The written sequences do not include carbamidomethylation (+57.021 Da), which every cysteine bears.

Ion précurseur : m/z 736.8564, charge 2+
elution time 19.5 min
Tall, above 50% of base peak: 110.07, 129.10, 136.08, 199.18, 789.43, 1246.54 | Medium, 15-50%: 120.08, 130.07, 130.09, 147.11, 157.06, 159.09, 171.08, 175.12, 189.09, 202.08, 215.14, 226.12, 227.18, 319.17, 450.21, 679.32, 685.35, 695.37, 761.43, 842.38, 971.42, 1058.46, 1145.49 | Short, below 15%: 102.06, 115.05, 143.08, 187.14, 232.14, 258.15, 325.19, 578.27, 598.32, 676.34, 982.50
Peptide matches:
1. ILTSSEYTQMSGR [0.99]
Mods: none; Error: +0.4 ppm; Matched intensity: 51%; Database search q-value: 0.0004; Protein match: Helicase SKI2W, putative (PF3D7_0909900, Q8I353); Order not fixed by the main ion series: none
Ions assigned:
m/z 199.18: a2
m/z 136.08: immonium Y
m/z 1246.54: y11
m/z 227.18: b2
m/z 842.38: y7
m/z 1145.49: y10
m/z 679.32: y6
m/z 1058.46: y9
m/z 175.12: y1
m/z 215.14: int. LT
m/z 971.42: y8
m/z 171.08: int. TS-H2O
m/z 189.09: int. TS
m/z 319.17: y3
m/z 450.21: y4
m/z 578.27: y5
m/z 102.06: immonium E
m/z 187.14: int. LT-CO
m/z 232.14: y2

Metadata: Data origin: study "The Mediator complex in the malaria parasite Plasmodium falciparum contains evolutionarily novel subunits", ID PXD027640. In terms of species, the sample is from Plasmodium falciparum 3D7. Digested with trypsin. The instrument was Q Exactive.